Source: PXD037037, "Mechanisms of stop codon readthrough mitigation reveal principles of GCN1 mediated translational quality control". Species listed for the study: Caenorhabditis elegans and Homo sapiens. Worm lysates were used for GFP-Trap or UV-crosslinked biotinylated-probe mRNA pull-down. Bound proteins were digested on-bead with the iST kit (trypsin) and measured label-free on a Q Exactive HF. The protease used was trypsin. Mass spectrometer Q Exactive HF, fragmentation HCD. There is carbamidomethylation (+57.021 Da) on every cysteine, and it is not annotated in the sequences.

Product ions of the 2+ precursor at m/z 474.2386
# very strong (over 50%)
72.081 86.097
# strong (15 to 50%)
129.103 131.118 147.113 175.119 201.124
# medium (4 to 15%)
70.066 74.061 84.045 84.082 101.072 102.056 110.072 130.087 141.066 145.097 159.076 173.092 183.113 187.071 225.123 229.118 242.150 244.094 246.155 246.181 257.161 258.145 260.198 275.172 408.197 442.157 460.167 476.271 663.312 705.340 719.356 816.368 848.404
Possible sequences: {"VENESEIK": "99%"}
Modifications: none
Molecular formula: C39H66N10O17
Error: +2.0 ppm
Cleavages seen: 5 of 7
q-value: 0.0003
Species: Caenorhabditis elegans
Measured neutral mass: 946.463 Da
Order taken from the database: N3-E4, S5-E6
Interpreted peaks: 86.10: imm. L/I, 72.08: imm. V, 201.12: a2, 147.11: y1, 129.10: y1-H2O, 229.12: b2, 260.20: y2, 102.06: imm. E, 719.36: y6, 84.08: imm. K-NH3, 130.09: y1-NH3, 244.09: internal EN, 84.05: imm. E-H2O, 848.40: y7, 476.27: y4, 460.17: internal ENES